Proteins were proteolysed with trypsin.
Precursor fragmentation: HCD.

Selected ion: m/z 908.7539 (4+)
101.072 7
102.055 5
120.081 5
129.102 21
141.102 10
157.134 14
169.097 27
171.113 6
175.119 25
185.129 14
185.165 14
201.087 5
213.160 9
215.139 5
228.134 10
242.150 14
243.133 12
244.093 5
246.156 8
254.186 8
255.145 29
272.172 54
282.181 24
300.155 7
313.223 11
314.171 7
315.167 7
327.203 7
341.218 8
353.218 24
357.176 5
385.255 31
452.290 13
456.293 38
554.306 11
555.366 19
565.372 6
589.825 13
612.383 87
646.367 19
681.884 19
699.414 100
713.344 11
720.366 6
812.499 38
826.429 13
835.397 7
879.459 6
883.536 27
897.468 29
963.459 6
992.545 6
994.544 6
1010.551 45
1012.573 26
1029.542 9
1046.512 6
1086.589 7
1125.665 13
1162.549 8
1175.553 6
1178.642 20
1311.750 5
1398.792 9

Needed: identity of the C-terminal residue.
The residue is arginine (R).

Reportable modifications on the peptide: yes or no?
No, there is none to report.

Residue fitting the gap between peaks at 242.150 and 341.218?
Between the peaks lies a gap of 99.068, matching valine (V), for which the residue mass is 99.068.

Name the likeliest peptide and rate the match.
1. ALGVEQDLALPAIAVIGDQSSGKSSVLEALSGVALPR (confidence 0.99)

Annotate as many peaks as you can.
ion	m/z
immonium Q	101.072
immonium E	102.055
internal PA-CO	141.102
a2	157.134
internal PA	169.097
internal LG	171.113
y1	175.119
b2	185.129
internal VI-CO	185.165
internal EA	201.087
internal VI	213.160
internal LE-CO	215.139
internal GVA	228.134
b3	242.150
internal LE	243.133
internal QD	244.093
y2-NH3	255.145
y2	272.172
internal ALP	282.181
internal DLA	300.155
a4	313.223
internal LEA	314.171
internal SGVA	315.167
b4	341.218
internal ALPA	353.218
internal VEQ	357.176
y3	385.255
internal PAIAV	452.290
y4	456.293
y5	555.366
internal PAIAVI	565.372
y6	612.383
y7	699.414
b7	713.344
y8	812.499
b8	826.429
b9-H2O	879.459
y9	883.536
b9	897.468
b10-H2O	992.545
b10	1010.551
y10	1012.573
y21²⁺	1029.542
y11	1125.665
b12	1178.642
y14	1398.792